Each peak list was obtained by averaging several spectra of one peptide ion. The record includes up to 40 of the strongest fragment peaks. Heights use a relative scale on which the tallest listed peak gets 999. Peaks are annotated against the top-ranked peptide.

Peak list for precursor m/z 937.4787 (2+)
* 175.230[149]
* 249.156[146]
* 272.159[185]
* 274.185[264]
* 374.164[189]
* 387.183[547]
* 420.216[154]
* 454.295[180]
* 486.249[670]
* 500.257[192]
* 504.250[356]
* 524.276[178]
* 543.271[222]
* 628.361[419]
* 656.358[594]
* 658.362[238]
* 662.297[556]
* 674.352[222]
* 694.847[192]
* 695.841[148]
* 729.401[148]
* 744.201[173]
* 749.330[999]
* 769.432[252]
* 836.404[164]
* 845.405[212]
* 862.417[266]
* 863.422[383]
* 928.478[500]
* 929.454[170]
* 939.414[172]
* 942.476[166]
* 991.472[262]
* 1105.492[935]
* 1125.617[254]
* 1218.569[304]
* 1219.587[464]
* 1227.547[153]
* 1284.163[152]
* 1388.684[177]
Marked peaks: 272.159 (b3); 274.185 (y2); 387.183 (b4); 486.249 (b5); 504.250 (y4); 543.271 (b6); 628.361 (a7); 656.358 (b7); 662.297 (y6); 694.847 (y13++); 749.330 (y7); 769.432 (b8); 836.404 (y16-H2O++); 845.405 (y16++); 862.417 (y8); 928.478 (precursor-H2O++); 1105.492 (y10); 1125.617 (b11); 1218.569 (y11); 1388.684 (y13)
Peptide candidates:
- ALSDVGLLDQISSADDVR (prob. 0.99)
PTMs: none | Formula: C78H132N22O31 | Bonds covered: 12 of 17 | Order not fixed by the main ion series: A1-L2, D9-Q10, S13-A14, V17-R18

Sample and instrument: The sample was taken from Zea mays. Method used for fragmentation: CID.